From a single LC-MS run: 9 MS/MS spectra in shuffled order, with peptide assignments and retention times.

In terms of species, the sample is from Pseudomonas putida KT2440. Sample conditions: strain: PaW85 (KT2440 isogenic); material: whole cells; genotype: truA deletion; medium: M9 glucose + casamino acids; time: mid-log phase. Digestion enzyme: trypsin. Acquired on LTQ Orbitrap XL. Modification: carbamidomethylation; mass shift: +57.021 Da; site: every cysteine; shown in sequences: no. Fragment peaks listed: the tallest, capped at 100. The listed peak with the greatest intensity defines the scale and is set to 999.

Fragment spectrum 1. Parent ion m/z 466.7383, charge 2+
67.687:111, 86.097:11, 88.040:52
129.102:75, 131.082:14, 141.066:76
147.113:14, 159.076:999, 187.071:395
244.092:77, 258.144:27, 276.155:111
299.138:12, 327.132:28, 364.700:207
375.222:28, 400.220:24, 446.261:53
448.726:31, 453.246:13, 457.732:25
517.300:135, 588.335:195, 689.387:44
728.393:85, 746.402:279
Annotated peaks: a1 (88.040), y1-H2O (129.102), y1 (147.113), a2 (159.076), b2 (187.071), b3 (244.092), y2-H2O (258.144), y2 (276.155), b4-H2O (327.132), y8-H2O²⁺ (364.700), y3 (375.222), y9-H2O²⁺ (400.220), y4 (446.261), precursor-H2O²⁺ (457.732), y5 (517.300), y6 (588.335), y7 (689.387), y8-H2O (728.393), y8 (746.402)
Top candidate: DAGTAAAVEK (99%)
Retention time: 31.9 min

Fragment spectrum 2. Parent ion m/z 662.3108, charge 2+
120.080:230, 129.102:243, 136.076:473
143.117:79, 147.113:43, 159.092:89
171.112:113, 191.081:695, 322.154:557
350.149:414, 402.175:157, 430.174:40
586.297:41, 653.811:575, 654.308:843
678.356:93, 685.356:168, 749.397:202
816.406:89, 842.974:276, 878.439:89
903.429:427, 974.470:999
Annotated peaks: immonium Y (136.076), immonium W (159.092), a2 (322.154), b2 (350.149), y5 (586.297), precursor-NH3²⁺ (653.811), precursor-NH3²⁺ isotope (654.308), y6 (685.356), y7 (816.406), y8 (903.429), y9 (974.470)
Top candidate: YWASMVENAPR (98%)
Retention time: 134.5 min

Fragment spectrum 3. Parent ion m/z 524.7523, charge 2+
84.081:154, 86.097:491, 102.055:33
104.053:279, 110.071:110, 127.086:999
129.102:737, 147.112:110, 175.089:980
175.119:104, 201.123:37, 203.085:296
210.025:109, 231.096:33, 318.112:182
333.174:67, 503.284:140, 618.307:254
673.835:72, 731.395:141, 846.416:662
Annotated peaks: immonium K-NH3 (84.081), immonium L/I (86.097), immonium E (102.055), immonium M (104.053), y1-H2O (129.102), y1 (147.112), a2 (175.089), b2 (203.085), b3 (318.112), y3 (333.174), y5 (503.284), y6 (618.307), y7 (731.395), y8 (846.416)
Top candidate: AMDIDGLGEK (99%)
Retention time: 107.0 min

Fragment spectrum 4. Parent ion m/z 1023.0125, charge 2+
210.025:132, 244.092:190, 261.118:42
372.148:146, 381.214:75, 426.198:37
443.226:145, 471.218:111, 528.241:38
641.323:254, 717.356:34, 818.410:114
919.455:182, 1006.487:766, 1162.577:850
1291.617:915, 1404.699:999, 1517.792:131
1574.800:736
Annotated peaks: b3 (244.092), b4 (372.148), a5 (443.226), b5 (471.218), b6 (528.241), b7 (641.323), y6 (717.356), y7 (818.410), y8 (919.455), y9 (1006.487), y11 (1162.577), y12 (1291.617), y13 (1404.699), y14 (1517.792), y15 (1574.800)
Top candidate: AGDQVGIIEGVSTTTNAQQR (99%)
Retention time: 119.3 min

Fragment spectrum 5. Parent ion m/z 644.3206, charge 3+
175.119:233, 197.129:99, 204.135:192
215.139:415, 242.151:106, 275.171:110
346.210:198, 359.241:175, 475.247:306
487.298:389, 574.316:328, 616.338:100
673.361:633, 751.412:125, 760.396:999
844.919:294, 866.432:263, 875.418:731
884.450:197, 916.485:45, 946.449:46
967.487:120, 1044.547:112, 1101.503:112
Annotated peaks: y1 (175.119), a2 (215.139), y3 (359.241), y4 (487.298), y5 (616.338), y6 (673.361), b7-H2O (751.412), y7 (760.396), y16²⁺ (844.919), b8-H2O (866.432), y8 (875.418), b8 (884.450), y9 (946.449), b9-H2O (967.487)
Top candidate: ELGVRDVDTADSGEQALR (99%)
Retention time: 101.0 min

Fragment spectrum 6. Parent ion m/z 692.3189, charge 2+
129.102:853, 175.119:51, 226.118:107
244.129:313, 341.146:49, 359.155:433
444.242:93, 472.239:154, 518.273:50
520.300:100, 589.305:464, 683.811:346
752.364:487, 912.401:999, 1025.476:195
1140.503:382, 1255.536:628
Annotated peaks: y1 (175.119), b2-H2O (226.118), b2 (244.129), b3-H2O (341.146), b3 (359.155), a4 (444.242), b4 (472.239), y4 (518.273), y5 (589.305), precursor-NH3²⁺ (683.811), y6 (752.364), y7 (912.401), y8 (1025.476), y9 (1140.503), y10 (1255.536)
Top candidate: KDDICYATQNR (99%)
Retention time: 48.6 min

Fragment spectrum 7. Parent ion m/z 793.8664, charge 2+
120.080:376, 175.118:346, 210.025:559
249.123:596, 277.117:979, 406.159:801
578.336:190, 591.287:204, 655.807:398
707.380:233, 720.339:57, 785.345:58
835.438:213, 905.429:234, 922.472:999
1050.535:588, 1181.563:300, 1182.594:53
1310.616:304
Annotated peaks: immonium F (120.080), y1 (175.118), a2 (249.123), b2 (277.117), b3 (406.159), y4 (578.336), y9²⁺ (591.287), y10²⁺ (655.807), y5 (707.380), precursor-NH3²⁺ (785.345), y6 (835.438), y7 (922.472), y8 (1050.535), y9 (1181.563), y10 (1310.616)
Top candidate: FEEMQSQEFQKR (99%)
Retention time: 78.2 min

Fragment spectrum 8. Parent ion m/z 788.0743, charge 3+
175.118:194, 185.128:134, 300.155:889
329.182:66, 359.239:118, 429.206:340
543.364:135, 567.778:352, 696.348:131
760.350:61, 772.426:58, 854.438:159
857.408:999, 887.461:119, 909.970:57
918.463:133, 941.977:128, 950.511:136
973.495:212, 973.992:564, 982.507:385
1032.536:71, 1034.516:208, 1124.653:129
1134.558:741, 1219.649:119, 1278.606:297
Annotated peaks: y1 (175.118), internal AL (185.128), b3 (300.155), y3 (359.239), y5 (543.364), y7 (772.426), y15²⁺ (854.438), y8 (887.461), y16-NH3²⁺ (909.970), y16²⁺ (918.463), y17-H2O²⁺ (973.495), y17-NH3²⁺ (973.992), y17²⁺ (982.507), y9 (1034.516), y11 (1219.649)
Top candidate: ADLVQQLDM(ox)LGKFDNDALLAR (98%)
Retention time: 223.7 min

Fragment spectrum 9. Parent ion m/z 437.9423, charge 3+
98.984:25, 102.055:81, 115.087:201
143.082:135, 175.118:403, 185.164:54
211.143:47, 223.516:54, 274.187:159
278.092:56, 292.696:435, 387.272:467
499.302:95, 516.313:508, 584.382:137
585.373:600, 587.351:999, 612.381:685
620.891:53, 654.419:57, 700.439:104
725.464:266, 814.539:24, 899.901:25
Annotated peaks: immonium E (102.055), a2 (115.087), b2 (143.082), y1 (175.118), y2 (274.187), y3 (387.272), b5 (499.302), y4 (516.313), y10²⁺ (585.373), y5 (587.351), b6 (612.381), y11²⁺ (620.891), y6 (700.439), b7 (725.464)
Top candidate: AALRSILAELVR (99%)
Retention time: 200.5 min